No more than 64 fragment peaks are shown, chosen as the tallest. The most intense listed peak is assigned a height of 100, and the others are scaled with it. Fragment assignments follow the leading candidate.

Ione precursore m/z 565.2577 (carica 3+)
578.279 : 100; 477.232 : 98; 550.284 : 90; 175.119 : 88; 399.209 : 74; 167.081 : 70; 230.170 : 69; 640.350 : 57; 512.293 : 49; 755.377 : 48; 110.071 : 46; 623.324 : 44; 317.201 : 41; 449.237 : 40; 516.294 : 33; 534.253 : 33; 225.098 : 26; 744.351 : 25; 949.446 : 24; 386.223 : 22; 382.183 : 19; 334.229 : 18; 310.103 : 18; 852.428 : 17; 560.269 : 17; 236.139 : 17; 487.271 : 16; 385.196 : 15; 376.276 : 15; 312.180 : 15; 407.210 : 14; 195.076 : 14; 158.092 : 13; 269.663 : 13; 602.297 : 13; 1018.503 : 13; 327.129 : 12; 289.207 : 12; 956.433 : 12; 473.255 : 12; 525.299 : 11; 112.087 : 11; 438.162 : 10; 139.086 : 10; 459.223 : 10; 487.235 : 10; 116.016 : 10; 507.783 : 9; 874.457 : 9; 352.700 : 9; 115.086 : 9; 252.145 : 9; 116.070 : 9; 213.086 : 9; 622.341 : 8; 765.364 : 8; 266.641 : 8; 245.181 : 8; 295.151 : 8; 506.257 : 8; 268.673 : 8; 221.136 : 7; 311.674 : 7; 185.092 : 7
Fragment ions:
m/z 175.12: y(1)+ +R
m/z 312.18: y(2)+ +H
m/z 399.21: y(3)+ +S
m/z 512.29: y(4)+ +I
m/z 640.35: y(5)+ +Q
m/z 755.38: y(6)+ +D
m/z 852.43: y(7)+ +P
m/z 317.20: b(1)+ +(+229.16)-S
m/z 477.23: b(2)+ +C(+57.02)
m/z 578.28: b(3)+ +T
m/z 158.09: y(1)-NH3+
m/z 295.15: y(2)-NH3+
m/z 382.18: y(3)-NH3+
m/z 622.34: y(5)-H2O+
m/z 623.32: y(5)-NH3+
m/z 311.67: y(5)-H2O++
m/z 1018.50: y(9)-H3PO4+
m/z 459.22: b(2)-H2O+
m/z 560.27: b(3)-H2O+
m/z 744.35: b(5)-H3PO4+
m/z 956.43: b(7)-H3PO4+
m/z 289.21: a(1)+
m/z 449.24: a(2)+
m/z 550.28: a(3)+
m/z 185.09: internal-PD-CO
m/z 213.09: internal-PD
m/z 225.10: internal-SH
m/z 110.07: imm(H)
m/z 112.09: imm(R-NH3)
m/z 230.17: tag ion
First choice: (+229.16)-SC(+57.02)TPS(+79.97)PDQISHR
Confidence in the match: 0.95
Other candidates: (+229.16)-SC(+57.02)T(+79.97)PSPDQISHR (0.05)
Monoisotopic mass: 1692.7494 Da
Precursor error: +1.1 ppm
Explained intensity: 68%
Bonds covered: 10 of 11
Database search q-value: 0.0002
Protein's organism: Homo sapiens
Measured neutral mass: 1692.751 Da
Order not fixed by the main ion series: P4-S5

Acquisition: Sample origin: Homo sapiens. Conditions of this sample: material: biliary tract cancer cells; strain: KKU-100; time: 30 min; extract: Fe(III)-IMAC phosphopeptide enrichment. Proteins were subjected to digestion with trypsin. Analysis was carried out on Q Exactive.